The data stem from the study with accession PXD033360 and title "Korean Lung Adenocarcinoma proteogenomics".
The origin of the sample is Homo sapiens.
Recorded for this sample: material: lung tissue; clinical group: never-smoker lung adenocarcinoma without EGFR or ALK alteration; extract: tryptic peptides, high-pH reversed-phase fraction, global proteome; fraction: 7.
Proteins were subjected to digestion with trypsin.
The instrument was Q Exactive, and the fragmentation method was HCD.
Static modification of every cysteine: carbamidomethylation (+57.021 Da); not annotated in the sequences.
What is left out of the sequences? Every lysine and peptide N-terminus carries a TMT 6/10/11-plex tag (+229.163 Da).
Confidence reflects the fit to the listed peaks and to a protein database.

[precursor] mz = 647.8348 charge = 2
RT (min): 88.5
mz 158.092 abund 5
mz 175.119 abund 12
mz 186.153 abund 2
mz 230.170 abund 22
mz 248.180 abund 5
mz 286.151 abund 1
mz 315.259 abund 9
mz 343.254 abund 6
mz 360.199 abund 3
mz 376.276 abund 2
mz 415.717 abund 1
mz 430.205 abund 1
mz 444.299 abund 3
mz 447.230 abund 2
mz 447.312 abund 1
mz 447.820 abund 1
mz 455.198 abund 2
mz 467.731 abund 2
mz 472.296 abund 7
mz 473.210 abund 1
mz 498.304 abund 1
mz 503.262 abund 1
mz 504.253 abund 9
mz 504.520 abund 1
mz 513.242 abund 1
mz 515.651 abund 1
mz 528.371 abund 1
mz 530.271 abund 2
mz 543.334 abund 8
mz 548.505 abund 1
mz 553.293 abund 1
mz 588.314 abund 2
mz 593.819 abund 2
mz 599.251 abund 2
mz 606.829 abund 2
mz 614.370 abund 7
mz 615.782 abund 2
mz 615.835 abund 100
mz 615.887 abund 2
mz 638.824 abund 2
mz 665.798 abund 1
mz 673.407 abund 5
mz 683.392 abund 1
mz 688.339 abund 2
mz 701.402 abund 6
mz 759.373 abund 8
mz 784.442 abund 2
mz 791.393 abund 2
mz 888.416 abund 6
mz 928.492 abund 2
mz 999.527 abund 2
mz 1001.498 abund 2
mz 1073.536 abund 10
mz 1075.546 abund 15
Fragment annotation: 158.092: y1-NH3, 175.119: y1, 230.170: cleaved tag, 286.151: y3-NH3, 315.259: a1, 343.254: b1, 360.199: y4, 430.205: y5-NH3, 444.299: a2, 447.230: y5, 472.296: b2, 530.271: y6-CH4SO, 543.334: b3, 614.370: b4, 615.835: precursor-CH4SO++, 638.824: precursor-H2O++, 673.407: a5, 683.392: b5-H2O, 688.339: y8-CH4SO, 701.402: b5, 759.373: y9-CH4SO, 784.442: b6-CH4SO, 888.416: y10-CH4SO, 928.492: b8-CH4SO, 999.527: b9-CH4SO
Assignment: IEAASM[+15.9949]SGAGR
Probability: 99%
Next best: n/a
Intensity explained: 73%
Protein's organism: Homo sapiens